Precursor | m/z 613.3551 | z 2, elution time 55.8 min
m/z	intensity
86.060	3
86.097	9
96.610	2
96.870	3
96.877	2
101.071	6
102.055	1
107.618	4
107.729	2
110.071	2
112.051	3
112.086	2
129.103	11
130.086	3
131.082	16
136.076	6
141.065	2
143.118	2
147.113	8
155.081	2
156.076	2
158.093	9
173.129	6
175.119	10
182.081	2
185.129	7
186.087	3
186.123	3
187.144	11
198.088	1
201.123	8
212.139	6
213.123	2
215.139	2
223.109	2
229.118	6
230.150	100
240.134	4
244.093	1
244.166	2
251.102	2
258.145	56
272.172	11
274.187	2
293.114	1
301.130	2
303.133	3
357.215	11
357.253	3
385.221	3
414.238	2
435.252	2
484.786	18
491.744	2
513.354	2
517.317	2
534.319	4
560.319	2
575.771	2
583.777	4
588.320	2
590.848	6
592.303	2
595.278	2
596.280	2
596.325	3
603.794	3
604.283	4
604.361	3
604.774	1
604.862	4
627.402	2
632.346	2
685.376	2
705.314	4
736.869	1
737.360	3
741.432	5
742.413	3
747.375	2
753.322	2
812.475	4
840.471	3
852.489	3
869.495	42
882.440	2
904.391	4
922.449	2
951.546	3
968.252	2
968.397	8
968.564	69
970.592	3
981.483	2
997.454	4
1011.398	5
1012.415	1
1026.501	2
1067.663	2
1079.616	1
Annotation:
- 147.11: y1
- 357.25: y3
- 513.35: y4
- 627.40: y5
- 741.43: y6
- 812.48: y7
- 869.50: y8
- 435.25: y8(2+)
- 968.56: y9
- 484.79: y9(2+)
- 534.32: y10(2+)
- 258.15: b2
- 357.22: b3
- 414.24: b4
- 129.10: y1-H2O
- 130.09: y1-NH3
- 951.55: y9-NH3
- 240.13: b2-H2O
- 131.08: a1
- 230.15: a2
- 158.09: AN-CO internal
- 186.09: AN internal
- 86.10: immonium L/I
- 112.09: immonium R-NH3
Match: [Carbamidomethyl]-TVVGANNRPLK
Estimated probability: 75%
Observed mass: 1224.696 Da

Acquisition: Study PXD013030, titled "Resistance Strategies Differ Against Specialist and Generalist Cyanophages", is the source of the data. Proteins were digested with trypsin. Acquisition: HCD on Q Exactive.